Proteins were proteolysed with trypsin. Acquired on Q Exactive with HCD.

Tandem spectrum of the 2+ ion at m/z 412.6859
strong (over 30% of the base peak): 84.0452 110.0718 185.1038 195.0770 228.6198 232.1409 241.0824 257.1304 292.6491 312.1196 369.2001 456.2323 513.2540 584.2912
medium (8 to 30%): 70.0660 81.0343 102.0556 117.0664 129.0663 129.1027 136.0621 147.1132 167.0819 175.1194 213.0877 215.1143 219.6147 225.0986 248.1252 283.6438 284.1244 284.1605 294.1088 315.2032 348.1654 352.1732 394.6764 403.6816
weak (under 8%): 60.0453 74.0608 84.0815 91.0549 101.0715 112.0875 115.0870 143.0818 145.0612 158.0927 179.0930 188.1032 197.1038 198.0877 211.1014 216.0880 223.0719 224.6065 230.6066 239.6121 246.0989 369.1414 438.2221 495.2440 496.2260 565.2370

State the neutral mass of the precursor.
Multiplying (m/z − 1.00728) by 2 gives a neutral mass of 823.357 Da.

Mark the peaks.
60.0453,immonium S
84.0452,a1
101.0715,immonium Q
102.0556,immonium E
110.0718,immonium H
112.0875,immonium R-NH3
117.0664,GS-CO internal
129.0663,AG internal
145.0612,GS internal
158.0927,y1-NH3
175.1194,y1
197.1038,SH-CO internal
213.0877,a2
215.1143,y2-NH3
219.6147,y4-H2O^2+
223.0719,b2-H2O
225.0986,SH internal
228.6198,y4^2+
232.1409,y2
241.0824,b2
248.1252,y5-H2O^2+
257.1304,y5^2+
283.6438,y6-H2O^2+
284.1244,a3
292.6491,y6^2+
294.1088,b3-H2O
312.1196,b3
348.1654,y7-H2O^2+
352.1732,y3-NH3
369.1414,b4
369.2001,y3
403.6816,precursor-H2O^2+
438.2221,y4-H2O
456.2323,y4
495.2440,y5-H2O
496.2260,y5-NH3
513.2540,y5
584.2912,y6

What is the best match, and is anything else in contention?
{"(pyro)-QEAGSHGR": "confident, 99%"}

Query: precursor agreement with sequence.
From the calculated m/z, 412.6859, an error of 0.0 ppm follows.

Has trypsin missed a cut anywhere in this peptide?
No site was missed.

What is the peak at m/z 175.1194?
m/z 175.1194 corresponds to y1, i.e. the last residue (R), charge 1+.

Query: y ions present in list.
y1, y2, y3, y4, y5 and y6.